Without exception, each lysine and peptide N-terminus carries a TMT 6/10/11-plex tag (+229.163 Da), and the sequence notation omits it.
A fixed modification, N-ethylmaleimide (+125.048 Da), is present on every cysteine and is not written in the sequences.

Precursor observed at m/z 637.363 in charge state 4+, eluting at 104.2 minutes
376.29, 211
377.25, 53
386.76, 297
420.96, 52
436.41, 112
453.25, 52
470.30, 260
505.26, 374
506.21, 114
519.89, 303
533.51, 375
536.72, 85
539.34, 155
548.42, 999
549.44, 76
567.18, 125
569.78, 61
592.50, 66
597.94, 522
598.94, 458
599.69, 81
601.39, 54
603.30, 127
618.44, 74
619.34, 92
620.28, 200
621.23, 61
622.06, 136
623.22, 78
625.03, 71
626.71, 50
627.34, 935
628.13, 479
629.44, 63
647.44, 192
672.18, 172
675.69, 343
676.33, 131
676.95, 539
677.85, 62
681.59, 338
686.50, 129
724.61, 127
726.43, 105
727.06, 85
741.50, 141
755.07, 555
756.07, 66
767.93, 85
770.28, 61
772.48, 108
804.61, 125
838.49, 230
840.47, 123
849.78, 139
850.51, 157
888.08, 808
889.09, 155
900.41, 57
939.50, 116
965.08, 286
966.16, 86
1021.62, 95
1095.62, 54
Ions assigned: 376.29 y1 +K, 505.26 y2 +E, 618.44 y3 +I, 772.48 y5 +PG, 386.76 y5++, 436.41 y6++ +V, 533.51 y8++ +GH, 627.34 y10++ +GM, 676.95 y11++ +V, 726.43 y12++ +V, 755.07 y13++ +G, 804.61 y14++ +V, 569.78 y15+++ +V, 840.47 b5, 939.50 b6 +V, 1095.62 b8 +VG, 647.44 b10++ +VV, 770.28 b13++ +GMG, 838.49 b14++ +H, 888.08 b15++ +V, 965.08 b17++ +PG, 1021.62 b18++ +I, 601.39 y3-NH3, 539.34 b2-H2O, 675.69 y4 or b11++, 741.50 b4 or b12++, 377.25 y1 M+1, 506.21 y2 M+1
Top candidate: CVPSVVVGVVGMGHVPGIEK
Confidence: confident
Next best: n/a
Modified residues: only the fixed ones
Formula: C109[13C]8H194N26[15N]2O30S2
Intensity explained: 52%
Bond coverage: 13 of 19
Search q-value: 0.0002
Protein match: TraB domain-containing protein (Trabd, Q99JY4)
Order taken from the database: C1-V5, G11-M12, P16-G17

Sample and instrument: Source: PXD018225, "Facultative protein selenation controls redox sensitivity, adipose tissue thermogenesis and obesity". Taxon: Mus musculus. For digestion, trypsin was used. Instrument: LTQ Orbitrap Velos, CID. The fragment scans are low resolution (about ±0.5 m/z).